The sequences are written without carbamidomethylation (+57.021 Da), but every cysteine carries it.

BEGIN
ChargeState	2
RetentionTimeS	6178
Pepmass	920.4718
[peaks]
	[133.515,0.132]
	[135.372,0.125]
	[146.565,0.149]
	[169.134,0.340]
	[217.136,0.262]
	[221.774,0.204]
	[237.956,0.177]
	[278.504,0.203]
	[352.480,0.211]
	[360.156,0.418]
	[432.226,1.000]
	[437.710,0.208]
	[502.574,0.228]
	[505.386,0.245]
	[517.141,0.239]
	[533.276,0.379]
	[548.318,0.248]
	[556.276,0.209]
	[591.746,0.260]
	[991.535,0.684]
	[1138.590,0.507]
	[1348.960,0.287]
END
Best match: LMDLTQFPVYVTPMGK [90%]
Precursor mass error: -1.1 ppm
Matched intensity: 52%
Cleavages seen: 5 of 15
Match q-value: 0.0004
Protein: Pyruvate decarboxylase isozyme 2 (PDC5, P16467)
Location: 234-249
Precursor neutral mass: 1838.929 Da
Order taken from the database: L1-D3, L4-Q6, P8-V11, P13-K16
Peak annotations: 432.226 (y4), 533.276 (y5), 991.535 (y9), 1138.590 (y10), 360.156 (b3), 556.276 (b5-18), 217.136 (a2)

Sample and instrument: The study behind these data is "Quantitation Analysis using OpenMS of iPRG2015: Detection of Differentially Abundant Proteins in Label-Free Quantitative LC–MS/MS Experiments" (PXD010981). Sample from Saccharomyces cerevisiae. The sample: strain: S288c (ATCC 204508); material: tryptic digest of whole cells with spiked-in protein digests; spike-in mixture: sample 1. The proteins had been digested by trypsin. Precursors were fragmented using HCD; instrument: Q Exactive.